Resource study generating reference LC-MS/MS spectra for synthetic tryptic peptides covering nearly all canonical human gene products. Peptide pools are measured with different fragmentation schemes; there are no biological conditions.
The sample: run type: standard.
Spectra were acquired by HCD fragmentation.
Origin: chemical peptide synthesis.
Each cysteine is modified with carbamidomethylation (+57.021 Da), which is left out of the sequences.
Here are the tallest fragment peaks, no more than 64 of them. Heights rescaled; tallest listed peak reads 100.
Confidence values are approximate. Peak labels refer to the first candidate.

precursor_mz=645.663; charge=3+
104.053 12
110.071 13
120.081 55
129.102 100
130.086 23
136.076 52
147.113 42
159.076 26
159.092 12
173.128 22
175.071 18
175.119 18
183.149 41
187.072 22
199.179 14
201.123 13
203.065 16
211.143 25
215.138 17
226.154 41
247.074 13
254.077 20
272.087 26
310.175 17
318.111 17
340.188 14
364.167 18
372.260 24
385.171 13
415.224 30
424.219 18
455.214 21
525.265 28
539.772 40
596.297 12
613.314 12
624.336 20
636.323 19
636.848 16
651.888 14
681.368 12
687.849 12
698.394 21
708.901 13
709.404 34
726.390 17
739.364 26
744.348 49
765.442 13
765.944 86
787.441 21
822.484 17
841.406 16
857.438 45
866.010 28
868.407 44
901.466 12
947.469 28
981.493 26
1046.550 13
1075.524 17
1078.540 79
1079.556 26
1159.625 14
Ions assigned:
mz,ion
147.113,y1
310.175,y2
424.219,y3
525.265,y4
624.336,y5
739.364,y6
868.407,y7
981.493,y8
1078.540,y9
539.772,y9²⁺
744.348,b6
857.438,b7
129.102,y1-H2O
130.086,y1-NH3
364.167,b6-NH3²⁺
340.188,internal PLE
455.214,internal PLED
613.314,internal PKLCN
104.053,immonium M
136.076,immonium Y
Call: MPKLCNIPLEDVTNYK (confidence 99%)
Modifications: only the fixed ones
Formula: C85H139N21O26S2
Monoisotopic mass: 1933.9642 Da
Cleavages seen: 10 of 15
Order not fixed by the main ion series: M1-N6